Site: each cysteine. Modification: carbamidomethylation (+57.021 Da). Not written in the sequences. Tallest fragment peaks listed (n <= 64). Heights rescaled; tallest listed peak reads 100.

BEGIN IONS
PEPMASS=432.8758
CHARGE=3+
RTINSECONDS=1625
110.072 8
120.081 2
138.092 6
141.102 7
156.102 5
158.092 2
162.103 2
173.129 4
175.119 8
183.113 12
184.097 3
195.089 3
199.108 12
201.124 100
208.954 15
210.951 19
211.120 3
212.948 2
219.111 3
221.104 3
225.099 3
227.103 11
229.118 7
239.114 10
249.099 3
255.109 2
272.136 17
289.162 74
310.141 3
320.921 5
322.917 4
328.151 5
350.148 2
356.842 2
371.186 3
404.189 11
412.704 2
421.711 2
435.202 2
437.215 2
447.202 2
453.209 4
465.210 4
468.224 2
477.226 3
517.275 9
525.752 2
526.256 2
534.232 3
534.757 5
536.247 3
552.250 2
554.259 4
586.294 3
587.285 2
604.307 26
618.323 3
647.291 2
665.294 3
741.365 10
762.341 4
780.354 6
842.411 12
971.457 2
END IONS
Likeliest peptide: DLPETHSLDNR [fairly confident, 90%]
Chemical formula: C53H85N17O21
Calculated mass: 1295.6106 Da
Mass error: -3.9 ppm
Share of listed intensity explained: 75%
Bonds covered: 9 of 10
Observed mass: 1295.606 Da
Residues whose order the peaks leave open: D1-L2
Peak labels:
* 110.072 = imm H
* 158.092 = y1-NH3
* 175.119 = y1
* 199.108 = internal PE-CO
* 201.124 = a2
* 211.120 = internal TH-CO
* 221.104 = internal TH-H2O
* 225.099 = internal HS
* 227.103 = internal PE
* 229.118 = b2
* 239.114 = internal TH
* 272.136 = y2-NH3
* 289.162 = y2
* 310.141 = internal PET-H2O
* 328.151 = internal PET
* 356.842 = y9³⁺
* 371.186 = y6²⁺
* 404.189 = y3
* 412.704 = y7-H2O²⁺
* 421.711 = y7²⁺
* 453.209 = internal HSLD
* 465.210 = internal PETH
* 477.226 = y8-H2O²⁺
* 517.275 = y4
* 525.752 = y9-H2O²⁺
* 526.256 = y9-H2O²⁺ iso1
* 534.757 = y9²⁺
* 586.294 = y5-H2O
* 587.285 = y5-NH3
* 604.307 = y5
* 741.365 = y6
* 762.341 = b7-H2O
* 780.354 = b7
* 842.411 = y7
* 971.457 = y8

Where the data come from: The sample originates from Homo sapiens. MS/MS fragmentation: HCD.